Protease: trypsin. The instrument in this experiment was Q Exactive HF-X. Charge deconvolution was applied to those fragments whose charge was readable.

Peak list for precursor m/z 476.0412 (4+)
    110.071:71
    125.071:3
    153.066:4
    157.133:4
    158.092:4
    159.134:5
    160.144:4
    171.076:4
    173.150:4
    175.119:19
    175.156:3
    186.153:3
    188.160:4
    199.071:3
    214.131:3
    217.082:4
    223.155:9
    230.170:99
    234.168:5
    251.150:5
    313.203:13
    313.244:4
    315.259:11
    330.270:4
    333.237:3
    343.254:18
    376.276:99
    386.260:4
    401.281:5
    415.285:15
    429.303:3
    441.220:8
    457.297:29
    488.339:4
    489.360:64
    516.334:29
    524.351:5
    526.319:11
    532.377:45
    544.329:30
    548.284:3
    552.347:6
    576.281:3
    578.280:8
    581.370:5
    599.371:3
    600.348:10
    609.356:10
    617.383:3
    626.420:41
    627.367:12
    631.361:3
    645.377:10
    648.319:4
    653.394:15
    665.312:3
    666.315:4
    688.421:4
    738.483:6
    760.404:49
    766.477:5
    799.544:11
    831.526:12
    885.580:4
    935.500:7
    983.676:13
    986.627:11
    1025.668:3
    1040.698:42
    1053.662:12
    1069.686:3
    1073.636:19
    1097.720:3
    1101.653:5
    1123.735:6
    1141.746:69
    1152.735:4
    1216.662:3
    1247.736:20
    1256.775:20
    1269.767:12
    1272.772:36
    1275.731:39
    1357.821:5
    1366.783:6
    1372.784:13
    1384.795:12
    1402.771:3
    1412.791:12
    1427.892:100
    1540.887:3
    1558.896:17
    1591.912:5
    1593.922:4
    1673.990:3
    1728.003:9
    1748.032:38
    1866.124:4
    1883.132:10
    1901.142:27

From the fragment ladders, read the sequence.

A neutral mass of 1900.136 Da follows from the precursor at m/z 476.0412 with charge 4+.

Series: y; read from: C-terminus; start: water plus a proton (19.018):
y1 376.276: +357.258 = K(+229.16)
y2 489.360: +113.084 = L/I
y3 626.420: +137.060 = H
y4 983.676: +357.256 = K(+229.16)
y5 1040.698: +57.022 = G
y6 1141.746: +101.048 = T
y7 1256.775: +115.029 = D
y8 1357.821: +101.046 = T
y 1558.896: +201.075 = a gap that could be N + S
From the final y ion to the whole peptide (MH+): 342.25 = L/I with the terminal +229.16

b ions: N-terminus first, starting mass one proton (1.007):
b1 343.254: +342.247 = L/I with the terminal +229.16
b 457.297: +114.043 = a gap consistent with N, or G + G
b 544.329: +87.032 = S
b 645.377: +101.048 = T
b 760.404: +115.027 = D
b 1275.731: +515.327 = unidentified residues
b 1412.791: +137.060 = H
Gap from the last b ion to MH+ - H2O: 470.34 = a gap that could be K(+229.16) + L/I

These steps get as far as [+229.1629]-L[gap 114.043]STDTGK[+229.1629]HLK[+229.1629], leaving the gaps open. L stands for leucine or isoleucine, which have the same mass.

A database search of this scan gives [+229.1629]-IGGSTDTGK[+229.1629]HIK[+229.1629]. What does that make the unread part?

Gap 114.043 -> GG (114.043)
The whole peptide comes to 1900.135 Da, against 1900.136 measured.

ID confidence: 0.99
Assignments:
- 376.276: y1
- 489.360: y2
- 626.420: y3
- 983.676: y4
- 1040.698: y5
- 1141.746: y6
- 1256.775: y7
- 1357.821: y8
- 1558.896: y11
- 343.254: b1
- 457.297: b3
- 544.329: b4
- 645.377: b5
- 760.404: b6
- 1275.731: b9
- 1412.791: b10
- 1123.735: y6-18
- 1540.887: y11-18
- 526.319: b4-18
- 627.367: b5-18
- 315.259: a1
- 429.303: a3
- 516.334: a4
- 617.383: a5
- 1247.736: a9
- 1384.795: a10
- 1901.142: p
- 199.071: int(TD-18)
- 217.082: int(TD)
- 223.155: int(HI-28)
- 251.150: int(HI)
- 415.285: int(GK[+229.1629])
- 552.347: int(GK[+229.1629]H)
- 631.361: int(DTGK[+229.1629])
- 653.394: int(TGK[+229.1629]H)
- 110.071: immonium H
- 230.170: cleaved tag